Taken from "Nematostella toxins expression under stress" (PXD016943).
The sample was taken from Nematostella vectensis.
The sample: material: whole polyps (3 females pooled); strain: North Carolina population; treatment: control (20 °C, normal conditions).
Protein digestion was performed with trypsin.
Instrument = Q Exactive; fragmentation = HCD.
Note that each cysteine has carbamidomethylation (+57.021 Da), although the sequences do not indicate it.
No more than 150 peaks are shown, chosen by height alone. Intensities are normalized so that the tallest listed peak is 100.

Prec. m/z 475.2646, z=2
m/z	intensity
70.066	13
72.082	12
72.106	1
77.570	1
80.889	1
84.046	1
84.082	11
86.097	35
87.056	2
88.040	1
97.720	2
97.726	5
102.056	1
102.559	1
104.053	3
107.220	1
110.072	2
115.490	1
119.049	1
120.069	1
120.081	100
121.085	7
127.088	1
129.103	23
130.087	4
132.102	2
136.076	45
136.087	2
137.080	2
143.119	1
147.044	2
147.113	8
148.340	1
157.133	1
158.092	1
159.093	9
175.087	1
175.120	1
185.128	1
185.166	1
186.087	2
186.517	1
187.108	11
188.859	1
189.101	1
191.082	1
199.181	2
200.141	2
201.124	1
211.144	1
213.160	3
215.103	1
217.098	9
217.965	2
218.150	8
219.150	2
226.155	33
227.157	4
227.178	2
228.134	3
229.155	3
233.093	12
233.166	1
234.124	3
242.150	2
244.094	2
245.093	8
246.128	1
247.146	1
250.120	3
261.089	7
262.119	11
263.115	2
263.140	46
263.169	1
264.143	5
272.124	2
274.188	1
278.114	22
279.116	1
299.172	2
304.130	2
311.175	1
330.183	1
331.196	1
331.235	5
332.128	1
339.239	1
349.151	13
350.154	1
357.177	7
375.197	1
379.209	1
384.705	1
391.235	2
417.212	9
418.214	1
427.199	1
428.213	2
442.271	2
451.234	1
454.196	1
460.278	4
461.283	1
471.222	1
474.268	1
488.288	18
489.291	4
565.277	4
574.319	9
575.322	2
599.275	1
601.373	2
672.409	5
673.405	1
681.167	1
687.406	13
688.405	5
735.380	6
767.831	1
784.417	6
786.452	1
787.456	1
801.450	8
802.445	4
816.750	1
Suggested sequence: YNAIPKPF
Estimated confidence: strong, 95%
Mods: none | Backbone bonds with an ion: 6 of 7 | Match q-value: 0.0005 | Species: Nematostella vectensis | Precursor neutral mass: 948.515 Da
Peak assignments: imm. P at 70.066 | imm. K-NH3 at 84.082 | imm. L/I at 86.097 | imm. N at 87.056 | imm. F at 120.081 | imm. F 13C at 121.085 | imm. Y at 136.076 | imm. Y 13C at 137.080 | internal AI-CO at 157.133 | internal NA-CO at 158.092 | internal AI at 185.128 | internal NA at 186.087 | internal IP at 211.144 | internal PK at 226.155 | internal PK 13C at 227.157 | a2 at 250.120 | b2-NH3 at 261.089 | y2 at 263.140 | y2 13C at 264.143 | b2 at 278.114 | b2 13C at 279.116 | internal NAI at 299.172 | b3-NH3 at 332.128 | internal IPK at 339.239 | b3 at 349.151 | b3 13C at 350.154 | y3 at 391.235 | y4 at 488.288 | y4 13C at 489.291 | y5 at 601.373 | y6 at 672.409 | y7 at 786.452 | y7 13C at 787.456
Probably co-isolated: FNLNELAK/2 at m/z 474.76, with y1 at 147.113 | y2 at 218.150 | b2 at 262.119 | y3 at 331.235 | y4 at 460.278 | y5 at 574.319 | y6 at 687.406 | y7 at 801.450